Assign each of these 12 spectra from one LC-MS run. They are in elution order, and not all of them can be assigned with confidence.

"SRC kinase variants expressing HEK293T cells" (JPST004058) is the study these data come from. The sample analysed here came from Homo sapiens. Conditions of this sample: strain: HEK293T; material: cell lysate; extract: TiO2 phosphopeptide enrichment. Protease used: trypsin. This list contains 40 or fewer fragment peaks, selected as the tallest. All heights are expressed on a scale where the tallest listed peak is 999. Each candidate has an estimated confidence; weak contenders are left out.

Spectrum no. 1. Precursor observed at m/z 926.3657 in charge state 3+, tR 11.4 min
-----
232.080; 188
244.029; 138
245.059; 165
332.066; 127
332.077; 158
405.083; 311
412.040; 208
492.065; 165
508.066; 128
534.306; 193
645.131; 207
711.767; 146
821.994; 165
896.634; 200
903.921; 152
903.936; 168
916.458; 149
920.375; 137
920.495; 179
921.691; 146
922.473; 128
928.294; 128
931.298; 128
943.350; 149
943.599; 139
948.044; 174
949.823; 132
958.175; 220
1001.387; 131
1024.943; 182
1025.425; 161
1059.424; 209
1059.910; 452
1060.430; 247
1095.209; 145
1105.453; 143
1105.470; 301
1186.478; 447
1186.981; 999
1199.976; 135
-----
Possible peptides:
1) DRPHAS[Phospho]GTDGDESEEDPPEHKPS[Phospho]K, 0.20
2) DRPHAS[Phospho]GTDGDES[Phospho]EEDPPEHKPSK, 0.10
3) DRPHASGTDGDES[Phospho]EEDPPEHKPS[Phospho]K, 0.10
4) DRPHASGT[Phospho]DGDESEEDPPEHKPS[Phospho]K, 0.05
The fragments leave the site open.
Explained peaks (best match): 920.375 is parent-H2O^3

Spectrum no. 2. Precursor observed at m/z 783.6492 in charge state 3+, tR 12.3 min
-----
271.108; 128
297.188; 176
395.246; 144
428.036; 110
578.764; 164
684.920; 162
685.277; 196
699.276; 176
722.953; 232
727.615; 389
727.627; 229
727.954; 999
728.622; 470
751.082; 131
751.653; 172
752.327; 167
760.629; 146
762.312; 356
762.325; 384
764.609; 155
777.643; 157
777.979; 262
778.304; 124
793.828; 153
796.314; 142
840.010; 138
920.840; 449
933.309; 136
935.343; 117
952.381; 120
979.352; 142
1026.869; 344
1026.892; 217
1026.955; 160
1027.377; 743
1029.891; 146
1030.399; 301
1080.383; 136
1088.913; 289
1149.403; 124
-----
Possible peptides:
1) APKPDGPGGGPGGSHM[Oxidation]GGNY[Phospho]GDDR, 0.45
2) APKPDGPGGGPGGS[Phospho]HM[Oxidation]GGNYGDDR, 0.10
The fragments leave the site open.
Explained peaks (best match): 297.188 is b3 | 684.920 is y21^3 | 727.615 is y22^3 | 727.954 is y22^3 iso1 | 762.312 is parent-CH4SO^3 | 777.643 is parent-H2O^3 | 777.979 is parent-NH3^3 | 920.840 is y19^2 | 933.309 is y8 | 1026.869 is y21^2 | 1027.377 is y21^2 iso1 | 1030.399 is b22^2

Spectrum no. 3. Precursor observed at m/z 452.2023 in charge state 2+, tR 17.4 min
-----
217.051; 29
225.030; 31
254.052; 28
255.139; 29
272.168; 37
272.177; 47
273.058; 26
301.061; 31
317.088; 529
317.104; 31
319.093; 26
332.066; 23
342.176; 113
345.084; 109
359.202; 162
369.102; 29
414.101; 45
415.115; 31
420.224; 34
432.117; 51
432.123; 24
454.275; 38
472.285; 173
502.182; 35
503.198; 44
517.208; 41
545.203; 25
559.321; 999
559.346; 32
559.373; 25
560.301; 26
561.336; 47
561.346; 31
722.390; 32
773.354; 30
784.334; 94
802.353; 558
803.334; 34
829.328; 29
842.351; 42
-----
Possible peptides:
1) TY[Phospho]SLSPR, 0.99
Modifications: phosphorylation on Y2
Explained intensity: 78%
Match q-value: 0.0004
Explained peaks: 272.168 is y2 | 317.088 is a2 | 342.176 is y3-NH3 | 345.084 is b2 | 359.202 is y3 | 414.101 is b3-H2O | 432.117 is b3 | 454.275 is y4-H2O | 472.285 is y4 | 517.208 is a4 | 545.203 is b4 | 559.321 is y5 | 784.334 is y6-H2O | 802.353 is y6

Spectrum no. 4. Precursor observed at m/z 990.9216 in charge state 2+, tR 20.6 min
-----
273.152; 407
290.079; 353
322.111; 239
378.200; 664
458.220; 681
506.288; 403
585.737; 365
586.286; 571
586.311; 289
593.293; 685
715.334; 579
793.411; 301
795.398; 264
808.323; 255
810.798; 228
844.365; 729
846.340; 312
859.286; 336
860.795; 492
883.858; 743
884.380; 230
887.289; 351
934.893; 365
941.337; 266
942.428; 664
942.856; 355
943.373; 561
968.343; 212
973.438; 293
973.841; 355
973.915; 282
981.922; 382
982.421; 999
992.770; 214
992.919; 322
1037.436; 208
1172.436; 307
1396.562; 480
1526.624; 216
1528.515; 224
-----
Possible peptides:
1) ITNEQEET[Phospho]YSLSQSSGK, 0.55
2) ITNEQEETY[Phospho]SLSQSSGK, 0.45
The fragments leave the site open.
Explained peaks (best match): 273.152 is y3-H2O | 378.200 is y4 | 458.220 is b4 | 586.286 is b5 | 593.293 is y6 | 715.334 is b6 | 793.411 is y8 | 844.365 is b7 | 883.858 is y15^2 | 981.922 is parent-H2O^2 | 982.421 is parent-NH3^2

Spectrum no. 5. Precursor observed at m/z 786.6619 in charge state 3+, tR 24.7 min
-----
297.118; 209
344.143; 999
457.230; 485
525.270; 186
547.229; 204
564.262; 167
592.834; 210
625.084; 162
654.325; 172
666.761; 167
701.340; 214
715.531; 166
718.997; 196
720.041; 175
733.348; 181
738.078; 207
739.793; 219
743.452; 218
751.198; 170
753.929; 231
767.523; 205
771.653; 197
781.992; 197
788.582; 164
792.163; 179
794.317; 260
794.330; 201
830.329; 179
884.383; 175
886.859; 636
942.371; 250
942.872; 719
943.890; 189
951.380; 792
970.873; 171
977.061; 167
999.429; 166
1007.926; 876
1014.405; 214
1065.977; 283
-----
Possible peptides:
1) DDIIENAPTTHTEEY[Phospho]SGEEK, 0.55
Explained peaks: 344.143 is b3 | 457.230 is b4 | 794.317 is y13^2 | 886.859 is y15^2 | 942.371 is y16-H2O^2 | 942.872 is y16-NH3^2 | 951.380 is y16^2 | 1007.926 is y17^2

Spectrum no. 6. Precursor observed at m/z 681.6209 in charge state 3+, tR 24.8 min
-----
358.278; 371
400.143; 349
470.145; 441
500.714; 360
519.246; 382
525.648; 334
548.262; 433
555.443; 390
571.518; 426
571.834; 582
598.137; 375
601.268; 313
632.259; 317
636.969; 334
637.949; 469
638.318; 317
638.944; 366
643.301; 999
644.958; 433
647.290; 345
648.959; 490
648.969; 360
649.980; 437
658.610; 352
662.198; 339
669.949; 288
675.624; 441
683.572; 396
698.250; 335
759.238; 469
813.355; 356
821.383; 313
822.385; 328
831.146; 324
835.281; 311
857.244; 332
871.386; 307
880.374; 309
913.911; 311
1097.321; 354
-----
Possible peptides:
1) ESSNSVSNHQLS[Phospho]GFDQAR, 0.45
2) ESSNSVS[Phospho]NHQLSGFDQAR, 0.10
3) ESSNS[Phospho]VSNHQLSGFDQAR, 0.05
The fragments leave the site open.
Explained peaks (best match): 400.143 is b4-H2O | 648.969 is parent-H3PO4^3 | 675.624 is parent-H2O^3 | 813.355 is y14^2 | 821.383 is y15-H3PO4^2 | 913.911 is y16^2

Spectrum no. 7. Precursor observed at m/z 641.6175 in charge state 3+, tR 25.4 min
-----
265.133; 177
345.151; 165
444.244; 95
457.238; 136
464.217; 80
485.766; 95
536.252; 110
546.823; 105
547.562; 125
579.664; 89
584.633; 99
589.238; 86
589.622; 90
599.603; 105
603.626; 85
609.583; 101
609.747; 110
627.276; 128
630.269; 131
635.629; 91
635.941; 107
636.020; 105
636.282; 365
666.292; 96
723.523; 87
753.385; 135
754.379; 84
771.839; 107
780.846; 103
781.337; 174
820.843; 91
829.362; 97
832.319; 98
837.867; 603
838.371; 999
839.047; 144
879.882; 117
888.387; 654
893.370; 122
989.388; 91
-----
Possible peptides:
1) FTNTQITEHY[Phospho]STC[Carbamidomethyl]IK, 0.90
Modifications: phosphorylation on Y10 and carbamidomethylation on C13
Explained intensity: 48%
Explained peaks: 444.244 is int. TQIT | 464.217 is b4 | 609.747 is y9^2 | 635.941 is parent-NH3^3 | 666.292 is y10^2 | 771.839 is y12-H2O^2 | 780.846 is y12^2 | 829.362 is y13-NH3^2 | 837.867 is y13^2 | 838.371 is y13^2 iso1 | 879.882 is y14-NH3^2 | 888.387 is y14^2

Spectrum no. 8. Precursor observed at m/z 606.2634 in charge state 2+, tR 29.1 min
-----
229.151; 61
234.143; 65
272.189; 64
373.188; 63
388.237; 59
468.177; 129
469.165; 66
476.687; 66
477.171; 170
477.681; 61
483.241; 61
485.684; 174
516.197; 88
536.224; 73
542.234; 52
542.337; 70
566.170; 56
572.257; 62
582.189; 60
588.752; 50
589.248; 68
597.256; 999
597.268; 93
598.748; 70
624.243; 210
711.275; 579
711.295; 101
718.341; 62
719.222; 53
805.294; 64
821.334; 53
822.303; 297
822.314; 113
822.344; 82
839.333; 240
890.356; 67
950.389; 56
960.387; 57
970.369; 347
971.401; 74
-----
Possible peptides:
1) QLMQSFY[Phospho]SK, 0.99
Modifications: phosphorylation on Y7
Explained intensity: 66%
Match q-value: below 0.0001
Explained peaks: 234.143 is y2 | 373.188 is b3 | 476.687 is y7-H2O^2 | 477.171 is y3 | 483.241 is b4-H2O | 485.684 is y7^2 | 542.234 is y8^2 | 597.256 is parent-H2O^2 | 624.243 is y4 | 711.275 is y5 | 821.334 is y6-H2O | 822.303 is y6-NH3 | 839.333 is y6 | 960.387 is b7-H2O | 970.369 is y7

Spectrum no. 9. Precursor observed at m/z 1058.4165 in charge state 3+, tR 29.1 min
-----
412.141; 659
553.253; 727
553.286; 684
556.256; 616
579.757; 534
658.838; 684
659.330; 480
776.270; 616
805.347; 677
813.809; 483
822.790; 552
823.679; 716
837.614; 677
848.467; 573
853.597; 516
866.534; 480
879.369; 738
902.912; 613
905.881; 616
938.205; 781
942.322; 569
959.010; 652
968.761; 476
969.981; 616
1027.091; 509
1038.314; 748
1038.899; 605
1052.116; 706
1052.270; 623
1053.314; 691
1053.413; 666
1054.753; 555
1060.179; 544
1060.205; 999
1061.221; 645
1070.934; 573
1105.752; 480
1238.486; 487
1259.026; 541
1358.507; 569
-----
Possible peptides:
1) HLGS[Phospho]EDDETNDEESSTEIPQFSSC[Carbamidomethyl]SHR, 0.35
2) HLGSEDDETNDEESSTEIPQFS[Phospho]SC[Carbamidomethyl]SHR, 0.05
3) HLGSEDDETNDEESSTEIPQFSS[Phospho]C[Carbamidomethyl]SHR, 0.05
The fragments leave the site open.
Explained peaks (best match): 553.253 is y9^2 | 776.270 is b13^2 | 1259.026 is b23-H3PO4^2

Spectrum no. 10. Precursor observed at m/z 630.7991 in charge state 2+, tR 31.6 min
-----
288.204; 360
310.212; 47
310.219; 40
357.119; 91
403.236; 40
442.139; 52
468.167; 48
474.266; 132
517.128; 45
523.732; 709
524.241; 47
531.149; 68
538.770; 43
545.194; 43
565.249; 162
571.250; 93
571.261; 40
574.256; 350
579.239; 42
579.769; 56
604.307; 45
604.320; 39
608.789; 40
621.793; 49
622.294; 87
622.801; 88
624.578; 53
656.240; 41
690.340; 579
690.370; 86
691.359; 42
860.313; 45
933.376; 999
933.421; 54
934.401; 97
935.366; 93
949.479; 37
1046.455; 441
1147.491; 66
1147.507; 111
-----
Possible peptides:
1) LTIY[Phospho]SEADLR, 0.99
Modifications: phosphorylation on Y4
Explained intensity: 79%
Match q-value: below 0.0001
Explained peaks: 288.204 is y2 | 310.212 is b3-H2O | 357.119 is int. IY[Phospho] | 403.236 is y3 | 474.266 is y4 | 523.732 is y8^2 | 531.149 is int. Y[Phospho]SEA | 565.249 is y9-H2O^2 | 571.250 is b4 | 574.256 is y9^2 | 621.793 is parent-H2O^2 | 622.294 is parent-NH3^2 | 622.801 is parent-NH3^2 iso1 | 690.340 is y6 | 933.376 is y7 | 1046.455 is y8 | 1147.507 is y9

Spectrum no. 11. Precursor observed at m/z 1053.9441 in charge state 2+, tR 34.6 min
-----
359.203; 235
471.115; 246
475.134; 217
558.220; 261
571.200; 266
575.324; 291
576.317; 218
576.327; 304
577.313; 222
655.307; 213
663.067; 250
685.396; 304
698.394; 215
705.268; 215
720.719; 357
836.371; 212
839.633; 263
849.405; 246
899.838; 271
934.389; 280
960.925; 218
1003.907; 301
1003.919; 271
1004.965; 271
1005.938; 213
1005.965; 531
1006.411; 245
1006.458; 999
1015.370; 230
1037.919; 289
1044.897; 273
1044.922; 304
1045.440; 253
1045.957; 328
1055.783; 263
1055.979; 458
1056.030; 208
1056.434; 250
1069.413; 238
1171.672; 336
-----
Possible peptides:
1) ISHSLY[Phospho]SGIEGLDES[Phospho]PSR, 0.30
2) ISHSLYS[Phospho]GIEGLDES[Phospho]PSR, 0.10
3) ISHS[Phospho]LYSGIEGLDES[Phospho]PSR, 0.10
4) IS[Phospho]HSLYSGIEGLDES[Phospho]PSR, 0.05
The fragments leave the site open.
Explained peaks (best match): 359.203 is y3 | 836.371 is y15-H3PO4^2 | 1004.965 is parent-H3PO4^2 | 1044.922 is parent-H2O^2 | 1045.440 is parent-NH3^2 | 1069.413 is y9

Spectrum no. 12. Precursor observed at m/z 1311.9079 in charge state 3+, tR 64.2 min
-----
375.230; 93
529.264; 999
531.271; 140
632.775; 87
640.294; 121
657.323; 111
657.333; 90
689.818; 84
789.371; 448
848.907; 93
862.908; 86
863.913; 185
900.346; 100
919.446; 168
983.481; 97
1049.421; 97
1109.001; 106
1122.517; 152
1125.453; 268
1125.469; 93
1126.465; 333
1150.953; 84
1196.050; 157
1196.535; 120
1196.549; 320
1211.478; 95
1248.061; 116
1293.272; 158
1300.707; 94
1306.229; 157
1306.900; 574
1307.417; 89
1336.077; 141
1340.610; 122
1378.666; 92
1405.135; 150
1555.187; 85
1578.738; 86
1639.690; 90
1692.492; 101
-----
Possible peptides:
1) DPEERPTFEYLQSFLEDYFTATEPQY[Phospho]QPGENL, 0.60
Explained peaks: 529.264 is y5 | 632.775 is b10^2 | 640.294 is y6-NH3 | 657.323 is y6 | 900.346 is y7 | 1125.469 is y9 | 1306.229 is parent-NH3^3 | 1340.610 is b22^2 | 1405.135 is b23^2